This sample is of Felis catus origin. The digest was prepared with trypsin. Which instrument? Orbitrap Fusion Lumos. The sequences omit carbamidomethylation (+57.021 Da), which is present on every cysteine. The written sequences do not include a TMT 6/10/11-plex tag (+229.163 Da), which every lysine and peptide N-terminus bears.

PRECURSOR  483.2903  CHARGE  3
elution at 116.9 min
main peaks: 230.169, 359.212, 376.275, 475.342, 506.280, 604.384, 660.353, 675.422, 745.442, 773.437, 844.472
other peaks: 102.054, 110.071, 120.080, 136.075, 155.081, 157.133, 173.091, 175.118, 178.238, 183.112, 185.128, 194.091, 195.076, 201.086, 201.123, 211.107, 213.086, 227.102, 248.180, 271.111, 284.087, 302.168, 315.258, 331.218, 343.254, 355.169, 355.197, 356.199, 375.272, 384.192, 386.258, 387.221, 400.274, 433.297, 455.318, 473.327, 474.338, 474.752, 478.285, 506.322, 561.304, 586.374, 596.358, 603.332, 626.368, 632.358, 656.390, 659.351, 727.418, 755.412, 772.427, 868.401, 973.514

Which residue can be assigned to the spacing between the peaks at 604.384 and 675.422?
Peak-to-peak difference 71.038; matches alanine (A), residue mass 71.037.

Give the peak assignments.
376.275: y1+ +K
475.342: y2+ +V
604.384: y3+ +E
675.422: y4+ +A
359.212: b1+ +E
506.280: b2+ +F
603.332: b3+ +P
660.353: b4+ +G
773.437: b5+ +L
844.472: b6+ +A
973.514: b7+ +E
586.374: y3-H2O+
331.218: a1+
478.285: a2+
632.358: a4+
745.442: a5+
155.081: internal PG
157.133: internal LA-CO
173.091: internal AE-CO
185.128: internal LA
201.086: internal AE
102.054: imm E
120.080: imm F
230.169: whole tag

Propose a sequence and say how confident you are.
EFPGLAEVK - 0.99